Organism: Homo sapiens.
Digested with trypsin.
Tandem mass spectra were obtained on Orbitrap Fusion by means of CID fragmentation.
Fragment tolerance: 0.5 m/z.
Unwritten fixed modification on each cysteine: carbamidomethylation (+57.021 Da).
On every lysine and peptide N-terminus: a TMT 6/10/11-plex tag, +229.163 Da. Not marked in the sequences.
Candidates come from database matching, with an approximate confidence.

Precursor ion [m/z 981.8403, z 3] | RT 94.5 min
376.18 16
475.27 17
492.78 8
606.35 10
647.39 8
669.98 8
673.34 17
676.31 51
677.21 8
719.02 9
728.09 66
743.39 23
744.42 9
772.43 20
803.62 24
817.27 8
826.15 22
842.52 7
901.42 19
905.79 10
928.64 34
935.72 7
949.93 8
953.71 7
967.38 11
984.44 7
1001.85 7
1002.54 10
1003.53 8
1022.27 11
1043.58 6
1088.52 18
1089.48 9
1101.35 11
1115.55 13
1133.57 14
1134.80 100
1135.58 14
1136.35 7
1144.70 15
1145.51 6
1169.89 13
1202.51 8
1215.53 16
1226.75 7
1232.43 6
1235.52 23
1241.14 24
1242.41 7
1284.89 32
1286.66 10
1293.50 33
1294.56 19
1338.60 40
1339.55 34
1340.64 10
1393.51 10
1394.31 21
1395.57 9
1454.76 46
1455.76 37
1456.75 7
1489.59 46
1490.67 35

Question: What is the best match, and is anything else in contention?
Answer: SQEVVETMCPVPAAATSNVHMVK (0.99)

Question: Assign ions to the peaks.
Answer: 376.18: y1; 475.27: y2; 606.35: y3; 743.39: y4; 842.52: y5; 1043.58: y7; 1144.70: y8; 1215.53: y9; 1286.66: y10; 1454.76: y12; 728.09: y12(2+); 826.15: y14(2+); 905.79: y15(2+); 1022.27: y17(2+); 673.34: b4; 772.43: b5; 901.42: b6; 1002.54: b7; 1133.57: b8; 1293.50: b9; 647.39: b9(2+); 1489.59: b11; 1101.35: b19(2+); 1169.89: b20(2+); 1235.52: b21(2+); 1284.89: b22(2+); 1241.14: y21-18(2+); 984.44: b7-18; 1115.55: b8-18; 1003.53: b7 iso1; 1145.51: y8 iso1; 1294.56: b9 iso1; 1455.76: y12 iso1; 1490.67: b11 iso1

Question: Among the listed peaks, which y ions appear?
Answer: y1, y2, y3, y4, y5, y7, y8, y9, y10, y12, y14, y15 and y17.

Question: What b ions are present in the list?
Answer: b4, b5, b6, b7, b8, b9, b11, b19, b20, b21 and b22.

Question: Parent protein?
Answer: KN motif and ankyrin repeat domain-containing protein 2 (KANK2, Q63ZY3), residues 381 to 403.